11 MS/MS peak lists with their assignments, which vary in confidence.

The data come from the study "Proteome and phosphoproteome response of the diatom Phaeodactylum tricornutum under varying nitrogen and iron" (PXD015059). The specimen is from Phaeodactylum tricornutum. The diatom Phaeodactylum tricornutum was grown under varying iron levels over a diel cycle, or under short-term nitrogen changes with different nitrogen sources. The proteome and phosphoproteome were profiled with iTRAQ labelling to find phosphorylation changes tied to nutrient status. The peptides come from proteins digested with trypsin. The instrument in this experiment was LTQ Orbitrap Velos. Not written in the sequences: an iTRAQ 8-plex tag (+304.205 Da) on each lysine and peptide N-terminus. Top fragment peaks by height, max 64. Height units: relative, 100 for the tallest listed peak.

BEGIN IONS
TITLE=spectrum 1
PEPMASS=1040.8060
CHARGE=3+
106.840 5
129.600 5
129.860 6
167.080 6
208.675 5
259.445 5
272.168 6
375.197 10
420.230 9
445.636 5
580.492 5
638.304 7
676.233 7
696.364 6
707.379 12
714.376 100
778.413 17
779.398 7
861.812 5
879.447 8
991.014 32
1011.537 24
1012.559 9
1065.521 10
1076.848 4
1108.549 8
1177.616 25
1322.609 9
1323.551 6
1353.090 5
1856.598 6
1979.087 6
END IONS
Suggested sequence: DSTVATADEQM[+15.9949]SNSSPS[+79.9663]PSIPIEAER with an M+1 precursor
Assignment confidence: 75%
Other possibilities: DSTVATADEQM[+15.9949]SN[+0.9840]SSPS[+79.9663]PSIPIEAER - 5%
Fragment assignments (best match): y3 375.197, y6 714.376, y9 1011.537, y11^2 638.304, b1 420.230, b4 707.379, b5 778.413, b6 879.447, b8 1065.521, b10 1322.609, y6-18 696.364, y11-98 1177.616

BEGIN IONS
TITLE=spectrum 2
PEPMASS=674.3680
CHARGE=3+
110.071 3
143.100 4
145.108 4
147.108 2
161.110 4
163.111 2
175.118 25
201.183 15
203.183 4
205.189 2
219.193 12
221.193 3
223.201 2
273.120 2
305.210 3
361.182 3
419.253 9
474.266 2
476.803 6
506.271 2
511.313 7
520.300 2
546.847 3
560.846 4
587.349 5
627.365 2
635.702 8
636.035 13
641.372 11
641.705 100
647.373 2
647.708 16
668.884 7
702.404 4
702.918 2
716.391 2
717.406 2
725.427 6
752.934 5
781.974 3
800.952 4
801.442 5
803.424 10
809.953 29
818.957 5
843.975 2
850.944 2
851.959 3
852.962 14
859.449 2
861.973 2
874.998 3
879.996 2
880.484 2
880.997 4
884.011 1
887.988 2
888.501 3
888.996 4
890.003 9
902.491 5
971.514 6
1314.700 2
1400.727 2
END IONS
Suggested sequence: NTKS[+79.9663]VSQ[+0.9840]LIADR
Assignment confidence: 90%
PTMs: phosphorylation on S4 and deamidation on Q7 | Bond coverage: 10 of 11
Fragment assignments: y1 175.118, y3 361.182, y4 474.266, y5 587.349, y6 716.391, y7 803.424, y8 902.491, b1 419.253, b2 520.300, b3^2 476.803, y2-17 273.120, y9-98 971.514, y10-98^2 702.404, y11-98^2 752.934, b4-98^2 511.313, b5-98^2 560.846, b7-98^2 668.884, b8-98^2 725.427, b9-98^2 781.974, b11-98^2 874.998, prec-98^3 641.705, cleaved tag 305.210

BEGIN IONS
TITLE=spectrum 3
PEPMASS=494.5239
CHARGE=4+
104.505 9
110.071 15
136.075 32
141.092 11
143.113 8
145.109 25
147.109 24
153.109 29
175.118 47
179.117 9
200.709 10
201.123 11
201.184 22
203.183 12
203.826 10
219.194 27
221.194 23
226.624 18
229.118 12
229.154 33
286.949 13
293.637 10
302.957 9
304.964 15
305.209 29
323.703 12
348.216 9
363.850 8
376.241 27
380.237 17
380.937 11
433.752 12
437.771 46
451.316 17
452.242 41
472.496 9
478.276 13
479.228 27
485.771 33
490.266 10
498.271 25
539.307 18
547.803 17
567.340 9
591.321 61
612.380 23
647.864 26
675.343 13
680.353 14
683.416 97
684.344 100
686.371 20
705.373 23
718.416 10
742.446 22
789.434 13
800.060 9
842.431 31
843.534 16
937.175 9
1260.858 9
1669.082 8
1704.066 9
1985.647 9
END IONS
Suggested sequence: M[+15.9949]LDLSVEDKSGR with an M+1 precursor
Assignment confidence: 99%
PTMs: oxidation on M1 | Bond coverage: 9 of 11
Fragment assignments: y1 175.118, y4^2 376.241, y5^2 433.752, y6^2 498.271, y7^2 547.803, y8^2 591.321, y9^2 647.864, y10^2 705.373, b1 452.242, b3 680.353, cleaved tag 305.209

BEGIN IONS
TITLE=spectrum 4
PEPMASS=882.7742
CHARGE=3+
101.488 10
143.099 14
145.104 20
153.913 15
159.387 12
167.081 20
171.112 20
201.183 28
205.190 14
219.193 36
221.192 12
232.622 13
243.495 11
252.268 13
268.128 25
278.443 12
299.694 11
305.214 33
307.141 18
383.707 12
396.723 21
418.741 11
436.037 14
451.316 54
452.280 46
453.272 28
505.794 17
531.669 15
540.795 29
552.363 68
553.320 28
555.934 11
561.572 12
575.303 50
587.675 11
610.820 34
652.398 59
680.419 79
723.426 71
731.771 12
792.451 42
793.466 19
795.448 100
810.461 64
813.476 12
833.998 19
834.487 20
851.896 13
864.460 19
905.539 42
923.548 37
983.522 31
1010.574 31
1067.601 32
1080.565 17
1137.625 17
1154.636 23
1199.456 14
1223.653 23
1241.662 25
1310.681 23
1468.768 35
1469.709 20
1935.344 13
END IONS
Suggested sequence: FTVASISGSSS[+79.9663]ASPTSN[+0.9840]GATK
Assignment confidence: 90%
PTMs: phosphorylation on S11 and deamidation on N17 | Bond coverage: 16 of 20
Fragment assignments: y1 451.316, y2 552.363, y4 680.419, y5 795.448, y7 983.522, y8 1080.565, y8^2 540.795, b1 452.280, b2 553.320, b3 652.398, b4 723.426, b5 810.461, b6 923.548, b7 1010.574, b8 1067.601, b9 1154.636, b10 1241.662, y6-18 864.460, y9-18^2 575.303, y10-18^2 610.820, b5-18 792.451, b6-18 905.539, b10-18 1223.653, b11-98 1310.681, b13-98 1468.768, internal VA 171.112, cleaved tag 305.214

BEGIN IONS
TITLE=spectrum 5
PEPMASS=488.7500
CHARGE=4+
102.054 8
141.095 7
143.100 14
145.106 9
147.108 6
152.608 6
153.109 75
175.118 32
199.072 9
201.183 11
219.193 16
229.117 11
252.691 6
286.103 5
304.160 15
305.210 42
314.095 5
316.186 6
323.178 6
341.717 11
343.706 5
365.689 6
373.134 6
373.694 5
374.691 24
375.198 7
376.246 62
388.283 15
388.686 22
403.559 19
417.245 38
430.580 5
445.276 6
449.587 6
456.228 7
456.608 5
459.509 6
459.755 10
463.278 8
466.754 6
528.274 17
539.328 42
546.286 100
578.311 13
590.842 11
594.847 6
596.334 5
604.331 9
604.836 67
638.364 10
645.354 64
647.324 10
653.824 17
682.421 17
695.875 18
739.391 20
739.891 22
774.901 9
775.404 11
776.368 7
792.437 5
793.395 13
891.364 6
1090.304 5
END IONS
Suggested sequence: ASDS[+79.9663]EKVELER with an M+1 precursor
Assignment confidence: 99%
PTMs: phosphorylation on S4 | Bond coverage: 9 of 10 | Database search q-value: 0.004
Fragment assignments: y1 175.118, y2 304.160, y3 417.245, y4 546.286, y5 645.354, y5^2 323.178, y6^2 539.328, b1 376.246, b2 463.278, b3 578.311, b6^2 653.824, y4-18 528.274, y7-18^2 594.847, y8-98^2 638.364, y9-98^2 695.875, y10-98^2 739.391, b2-18 445.276, b4-98 647.324, b5-98 776.368, b6-98^2 604.836, internal VE 229.117, Imm-E 102.054, cleaved tag 305.210, y10-98^2 M+1 739.891

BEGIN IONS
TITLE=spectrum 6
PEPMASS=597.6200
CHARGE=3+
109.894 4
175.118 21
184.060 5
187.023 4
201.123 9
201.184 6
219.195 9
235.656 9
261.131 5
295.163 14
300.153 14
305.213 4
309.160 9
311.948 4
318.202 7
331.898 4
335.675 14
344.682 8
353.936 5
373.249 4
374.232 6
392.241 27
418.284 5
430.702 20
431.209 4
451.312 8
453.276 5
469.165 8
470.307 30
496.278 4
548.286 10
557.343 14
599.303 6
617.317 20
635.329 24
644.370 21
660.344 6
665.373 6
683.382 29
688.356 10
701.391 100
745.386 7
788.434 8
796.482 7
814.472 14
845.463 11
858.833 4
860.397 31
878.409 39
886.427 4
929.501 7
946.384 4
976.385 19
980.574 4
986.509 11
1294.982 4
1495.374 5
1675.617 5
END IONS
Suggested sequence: SSS[+79.9663]SAGDLGSSPVVR with an M+1 precursor
Assignment confidence: 45%
Other possibilities: SS[+79.9663]SSAGDLGSSPVVR with an M+1 precursor - 35%; SSSS[+79.9663]AGDLGSSPVVR with an M+1 precursor - 15%; S[+79.9663]SSSAGDLGSSPVVR with an M+1 precursor - 5%
Fragment assignments (best match): y1 175.118, y3 373.249, y4 470.307, y4^2 235.656, y5 557.343, y6 644.370, y7 701.391, y8 814.472, y9 929.501, y10 986.509, b1 392.241, b7 976.385, y4-17 453.276, y7-18 683.382, b3-98 548.286, b4-98 635.329, b7-98 878.409, cleaved tag 305.213

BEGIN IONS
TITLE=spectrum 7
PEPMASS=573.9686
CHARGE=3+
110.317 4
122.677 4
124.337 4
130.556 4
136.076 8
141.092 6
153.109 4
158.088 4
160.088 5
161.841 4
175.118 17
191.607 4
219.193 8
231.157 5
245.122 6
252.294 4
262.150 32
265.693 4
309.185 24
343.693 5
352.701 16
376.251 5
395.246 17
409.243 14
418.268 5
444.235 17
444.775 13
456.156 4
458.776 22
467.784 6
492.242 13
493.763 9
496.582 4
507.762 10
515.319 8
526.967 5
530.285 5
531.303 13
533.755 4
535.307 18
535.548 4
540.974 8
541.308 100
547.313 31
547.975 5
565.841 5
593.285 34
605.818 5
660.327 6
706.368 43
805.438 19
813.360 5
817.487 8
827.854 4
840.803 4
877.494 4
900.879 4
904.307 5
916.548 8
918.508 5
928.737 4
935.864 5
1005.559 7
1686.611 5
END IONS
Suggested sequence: RSS[+79.9663]SLVLTTESR
Assignment confidence: 75%
Other possibilities: RS[+79.9663]SSLVLTTESR - 20%
Fragment assignments (best match): y1 175.118, y2 262.150, y4 492.242, y5 593.285, y6 706.368, y7 805.438, y8 918.508, y9 1005.559, b1^2 231.157, b6^2 507.762, y2-17 245.122, b3-98^2 309.185, b4-98^2 352.701, b5-98 817.487, b5-98^2 409.243, b6-98 916.548, b6-98^2 458.776, b7-98^2 515.319, b8-98^2 565.841, b8-18^2 605.818, prec-98^3 541.308

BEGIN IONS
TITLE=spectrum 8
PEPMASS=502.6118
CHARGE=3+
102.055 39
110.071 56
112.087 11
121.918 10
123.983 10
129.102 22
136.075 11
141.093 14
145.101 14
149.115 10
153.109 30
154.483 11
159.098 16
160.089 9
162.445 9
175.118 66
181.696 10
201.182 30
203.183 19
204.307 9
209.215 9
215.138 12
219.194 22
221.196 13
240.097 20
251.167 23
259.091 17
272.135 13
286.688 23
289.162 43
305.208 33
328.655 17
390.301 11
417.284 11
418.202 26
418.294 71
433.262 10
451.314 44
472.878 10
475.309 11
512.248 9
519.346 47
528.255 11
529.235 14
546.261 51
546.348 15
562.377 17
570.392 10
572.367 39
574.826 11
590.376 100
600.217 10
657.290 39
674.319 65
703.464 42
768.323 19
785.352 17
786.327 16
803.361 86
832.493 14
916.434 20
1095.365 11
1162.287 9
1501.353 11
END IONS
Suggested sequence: LTALEQQQ[+0.9840]NR
Assignment confidence: 98%
PTMs: deamidation on Q8 | Bond coverage: 9 of 9
Fragment assignments: y1 175.118, y2 289.162, y3 418.202, y4 546.261, y5 674.319, y6 803.361, y7 916.434, b1 418.294, b2 519.346, b3 590.376, b4 703.464, b5 832.493, y2-17 272.135, y4-17 529.235, y5-17 657.290, y6-18 785.352, y6-17 786.327, b3-18 572.367, a1 390.301, a3 562.377, Imm-E 102.055, Imm-R-17 112.087

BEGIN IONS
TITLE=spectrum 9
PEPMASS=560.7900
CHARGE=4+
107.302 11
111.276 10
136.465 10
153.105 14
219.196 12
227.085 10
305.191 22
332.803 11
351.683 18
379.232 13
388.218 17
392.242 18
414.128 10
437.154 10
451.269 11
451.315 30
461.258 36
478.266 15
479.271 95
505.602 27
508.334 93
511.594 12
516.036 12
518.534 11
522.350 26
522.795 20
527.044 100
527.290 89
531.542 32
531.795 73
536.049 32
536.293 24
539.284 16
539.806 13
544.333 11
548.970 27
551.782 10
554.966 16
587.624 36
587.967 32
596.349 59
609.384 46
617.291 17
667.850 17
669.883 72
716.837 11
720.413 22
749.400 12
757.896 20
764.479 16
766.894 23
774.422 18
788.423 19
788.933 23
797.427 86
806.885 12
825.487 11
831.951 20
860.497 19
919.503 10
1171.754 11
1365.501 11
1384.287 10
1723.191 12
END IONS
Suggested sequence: SSPS[+79.9663]GTFIRDPTTGK with an M+1 precursor
Assignment confidence: 85%
Other possibilities: SS[+79.9663]PSGTFIRDPTTGK with an M+1 precursor - 10%
PTMs: phosphorylation on S4 | Bond coverage: 10 of 14 | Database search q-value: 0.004
Fragment assignments (best match): y1 451.315, y2 508.334, y3 609.384, y3^2 305.191, y7^2 539.806, y8^2 596.349, y9^2 669.883, y10^2 720.413, y13^3 587.624, b1 392.242, b2 479.271, b10^2 716.837, y13-98^2 831.951, b2-18 461.258, b10-98^2 667.850, b12-98^2 766.894, b12-18^2 806.885, prec-98^4 536.049

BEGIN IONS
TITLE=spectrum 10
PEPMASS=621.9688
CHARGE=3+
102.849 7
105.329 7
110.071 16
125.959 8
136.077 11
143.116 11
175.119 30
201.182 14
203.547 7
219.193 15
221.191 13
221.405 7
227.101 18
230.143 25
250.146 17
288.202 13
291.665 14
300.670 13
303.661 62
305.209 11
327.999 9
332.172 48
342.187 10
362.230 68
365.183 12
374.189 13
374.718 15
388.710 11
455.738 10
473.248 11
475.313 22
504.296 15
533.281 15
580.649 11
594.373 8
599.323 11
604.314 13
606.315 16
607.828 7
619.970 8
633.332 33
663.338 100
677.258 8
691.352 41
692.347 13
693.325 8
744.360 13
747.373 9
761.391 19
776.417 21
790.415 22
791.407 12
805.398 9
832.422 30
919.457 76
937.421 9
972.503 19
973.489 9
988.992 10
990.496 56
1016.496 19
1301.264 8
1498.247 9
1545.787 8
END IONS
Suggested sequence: GPM[+15.9949]GLAS[+79.9663]AQ[+0.9840]QSFLR
Assignment confidence: 50%
Other possibilities: GPM[+15.9949]GLAS[+79.9663]AQQ[+0.9840]SFLR - 20%; GPM[+15.9949]GLAS[+79.9663]AQQSFLR with an M+1 precursor - 10%
Fragment assignments (best match): y1 175.119, y2 288.202, b1 362.230, b3 606.315, b4 663.338, b5 776.417, y4-18 504.296, y5-17 633.332, y6-18 761.391, y7-18 832.422, y8-98 919.457, y9-98 990.496, cleaved tag 305.209

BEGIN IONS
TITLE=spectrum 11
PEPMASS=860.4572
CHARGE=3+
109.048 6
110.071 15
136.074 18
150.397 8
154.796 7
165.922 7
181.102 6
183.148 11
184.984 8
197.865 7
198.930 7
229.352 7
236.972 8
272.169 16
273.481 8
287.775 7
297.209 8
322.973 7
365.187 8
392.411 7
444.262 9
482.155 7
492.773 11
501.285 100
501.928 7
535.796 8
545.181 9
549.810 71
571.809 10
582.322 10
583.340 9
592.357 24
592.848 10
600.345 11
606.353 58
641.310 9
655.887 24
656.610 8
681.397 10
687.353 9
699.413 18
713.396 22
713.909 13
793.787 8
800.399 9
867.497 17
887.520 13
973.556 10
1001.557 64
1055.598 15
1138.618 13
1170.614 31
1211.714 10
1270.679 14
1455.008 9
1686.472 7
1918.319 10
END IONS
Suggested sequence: RPSIENPLVDSTS[+79.9663]VVAGLSPR with an M+1 precursor
Assignment confidence: 75%
Other possibilities: RPSIENPLVDSTSVVAGLS[+79.9663]PR with an M+1 precursor - 15%
Fragment assignments (best match): y2 272.169, y6 600.345, y7 699.413, b5 887.520, b5^2 444.262, b6 1001.557, b6^2 501.285, b7^2 549.810, b8 1211.714, b8^2 606.353, b9^2 655.887, b10^2 713.396, y6-18 582.322, y7-18 681.397, y9-98 867.497, y11-98 1055.598, y12-98 1170.614, b6-17^2 492.773